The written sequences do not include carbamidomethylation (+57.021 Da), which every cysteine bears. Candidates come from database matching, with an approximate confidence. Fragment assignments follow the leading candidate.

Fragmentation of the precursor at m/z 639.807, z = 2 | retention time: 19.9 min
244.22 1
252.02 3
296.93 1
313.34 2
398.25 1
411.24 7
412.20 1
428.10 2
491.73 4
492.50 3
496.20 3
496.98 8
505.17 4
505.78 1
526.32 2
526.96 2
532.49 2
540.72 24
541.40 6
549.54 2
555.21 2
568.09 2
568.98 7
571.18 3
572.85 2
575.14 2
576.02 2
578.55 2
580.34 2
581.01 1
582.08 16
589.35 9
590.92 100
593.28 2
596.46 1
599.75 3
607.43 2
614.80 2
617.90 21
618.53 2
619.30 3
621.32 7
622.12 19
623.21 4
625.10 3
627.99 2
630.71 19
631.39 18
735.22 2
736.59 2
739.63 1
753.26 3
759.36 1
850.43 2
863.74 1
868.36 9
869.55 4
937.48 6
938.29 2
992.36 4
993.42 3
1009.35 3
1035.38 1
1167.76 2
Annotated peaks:
411.24  y3
625.10  y5
1009.35  y8
505.17  y8^2
540.72  y9^2
589.35  y10^2
868.36  b8
428.10  y4-98
992.36  y8-17
491.73  y9-98^2
252.02  b3-18
850.43  b8-18
937.48  b9-98
590.92  parent-98^2
630.71  parent-18^2
412.20  y3 13C
869.55  b8 13C
938.29  b9-98 13C
993.42  y8-17 13C
Best hit: TPAQQKVDS(ph)PK
Assignment confidence: very strong
PTMs: phosphorylation on S9 | Molecular formula: C51H88N15O21P | Matched intensity: 54% | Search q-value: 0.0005 | Protein match: Serine/threonine-protein kinase VRK2 (Vrk2, Q8BN21) | Residues: 336-346 | Taxon: Mus musculus | Measured neutral mass: 1277.599 Da | Order not shown by the fragments: Q4-K6, V7-D8, S9-K11

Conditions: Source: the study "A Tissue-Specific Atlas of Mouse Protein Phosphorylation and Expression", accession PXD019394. The sample analysed here came from Mus musculus. Experimental condition: run type: fraction series; material: testis; extract: phosphopeptides, SCX-IMAC enrichment; fraction: 10. Proteolytic enzyme: trypsin. Spectra were recorded on LTQ Orbitrap using CID fragmentation. Fragments were measured at unit resolution, so match them within 0.5 m/z.